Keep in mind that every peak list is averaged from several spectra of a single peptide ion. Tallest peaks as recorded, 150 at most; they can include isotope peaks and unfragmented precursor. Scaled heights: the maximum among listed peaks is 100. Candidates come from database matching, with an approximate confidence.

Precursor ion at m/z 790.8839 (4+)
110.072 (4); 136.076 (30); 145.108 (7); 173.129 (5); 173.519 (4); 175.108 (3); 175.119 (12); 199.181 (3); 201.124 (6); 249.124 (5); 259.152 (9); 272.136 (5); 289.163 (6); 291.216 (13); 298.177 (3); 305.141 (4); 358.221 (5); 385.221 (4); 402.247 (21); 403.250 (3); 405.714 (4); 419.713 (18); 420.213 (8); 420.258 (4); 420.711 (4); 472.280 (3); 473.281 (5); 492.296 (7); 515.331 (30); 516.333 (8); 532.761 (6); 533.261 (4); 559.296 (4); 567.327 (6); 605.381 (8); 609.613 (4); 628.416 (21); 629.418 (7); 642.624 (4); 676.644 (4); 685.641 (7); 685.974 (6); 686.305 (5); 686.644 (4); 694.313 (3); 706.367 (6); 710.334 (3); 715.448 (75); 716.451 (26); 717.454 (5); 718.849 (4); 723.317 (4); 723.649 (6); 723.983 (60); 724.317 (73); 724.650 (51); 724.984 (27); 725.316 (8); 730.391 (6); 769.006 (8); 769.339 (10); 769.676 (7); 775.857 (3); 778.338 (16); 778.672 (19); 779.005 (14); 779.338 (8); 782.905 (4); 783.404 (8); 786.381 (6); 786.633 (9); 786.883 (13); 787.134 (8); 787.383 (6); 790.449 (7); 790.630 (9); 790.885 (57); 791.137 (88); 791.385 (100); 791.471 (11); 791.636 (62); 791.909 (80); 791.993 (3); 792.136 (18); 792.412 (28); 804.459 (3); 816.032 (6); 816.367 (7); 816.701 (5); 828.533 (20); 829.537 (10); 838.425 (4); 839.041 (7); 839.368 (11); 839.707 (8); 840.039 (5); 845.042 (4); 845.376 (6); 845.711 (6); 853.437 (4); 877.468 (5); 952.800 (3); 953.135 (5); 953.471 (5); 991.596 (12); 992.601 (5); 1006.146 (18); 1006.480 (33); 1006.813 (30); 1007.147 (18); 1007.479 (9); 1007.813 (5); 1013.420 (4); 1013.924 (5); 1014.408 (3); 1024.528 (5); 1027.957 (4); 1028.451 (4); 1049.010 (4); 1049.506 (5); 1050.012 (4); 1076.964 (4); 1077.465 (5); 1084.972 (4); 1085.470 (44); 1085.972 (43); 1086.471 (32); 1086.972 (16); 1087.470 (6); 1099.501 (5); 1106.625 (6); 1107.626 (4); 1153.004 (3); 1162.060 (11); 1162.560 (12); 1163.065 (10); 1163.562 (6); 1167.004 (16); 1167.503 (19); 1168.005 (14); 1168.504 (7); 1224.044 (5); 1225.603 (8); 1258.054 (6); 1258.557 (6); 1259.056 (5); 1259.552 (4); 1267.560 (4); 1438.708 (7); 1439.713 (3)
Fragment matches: 175.12 y1, 289.16 y2, 402.25 y3, 515.33 y4, 628.42 y5, 715.45 y6, 828.53 y7, 991.60 y8, 1106.63 y9, 1049.01 y17²⁺, 1162.06 y19²⁺, 952.80 y22³⁺, 305.14 b1, 838.43 b4, 419.71 b4²⁺, 532.76 b6²⁺, 718.85 b9²⁺, 642.62 b13³⁺, 1027.96 b14²⁺, 685.64 b14³⁺, 1085.47 b15²⁺, 723.98 b15³⁺, 1167.00 b16²⁺, 778.34 b16³⁺, 816.03 b17³⁺, 845.04 b18³⁺, 272.14 y2-NH3, 385.22 y3-NH3, 710.33 b9-NH3²⁺, 775.86 b10-NH3²⁺, 1076.96 b15-NH3²⁺, 1258.05 b18-H2O²⁺, 786.38 parent-H2O⁴⁺, 786.63 parent-NH3⁴⁺, 790.89 parent⁴⁺, 173.13 internal LS-CO, 201.12 internal LS, 136.08 imm Y, 145.11 cleaved tag, 403.25 y3 iso1, 420.21 b4²⁺ iso1, 420.71 b4²⁺ iso2, 516.33 y4 iso1, 533.26 b6²⁺ iso1, 629.42 y5 iso1, 685.97 b14³⁺ iso1, 686.31 b14³⁺ iso2, 686.64 b14³⁺ iso3, 716.45 y6 iso1, 717.45 y6 iso2, 724.32 b15³⁺ iso1, 724.65 b15³⁺ iso2, 724.98 b15³⁺ iso3, 778.67 b16³⁺ iso1, 779.01 b16³⁺ iso2, 779.34 b16³⁺ iso3, 786.88 parent-NH3⁴⁺ iso1, 787.13 parent-NH3⁴⁺ iso2, 787.38 parent-NH3⁴⁺ iso3, 791.14 parent⁴⁺ iso1, 791.39 parent⁴⁺ iso2, 791.64 parent⁴⁺ iso3, 816.37 b17³⁺ iso1, 816.70 b17³⁺ iso2, 829.54 y7 iso1, 845.38 b18³⁺ iso1, 845.71 b18³⁺ iso2, 953.14 y22³⁺ iso1, 953.47 y22³⁺ iso2, 992.60 y8 iso1, 1028.45 b14²⁺ iso1, 1049.51 y17²⁺ iso1, 1050.01 y17²⁺ iso2, 1077.47 b15-NH3²⁺ iso1, 1085.97 b15²⁺ iso1, 1086.47 b15²⁺ iso2, 1086.97 b15²⁺ iso3, 1107.63 y9 iso1, 1162.56 y19²⁺ iso1, 1163.07 y19²⁺ iso2, 1163.56 y19²⁺ iso3, 1167.50 b16²⁺ iso1, 1168.01 b16²⁺ iso2, 1168.50 b16²⁺ iso3, 1258.56 b18-H2O²⁺ iso1, 1259.06 b18-H2O²⁺ iso2, 1259.55 b18-H2O²⁺ iso3
Likeliest peptide: [+144.1021]-C[+57.0215]C[+57.0215]TK[+144.1021]PESERMPC[+57.0215]TEDYLSLILNR
Certainty: 0.99
Mods: an iTRAQ 4-plex tag on the N-terminus, carbamidomethylation on C1, carbamidomethylation on C2, an iTRAQ 4-plex tag on K4 and carbamidomethylation on C12; Formula: C126[13C]6H218N36[15N]2O43S4; Calculated monoisotopic mass: 3159.5065 Da; Share of listed intensity explained: 71%; Residues the ladder does not order: C2-K4, P5-E6, S7-R9, M10-T13

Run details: Sample source (organism): Plasmodium falciparum. MS2 fragmentation method: HCD.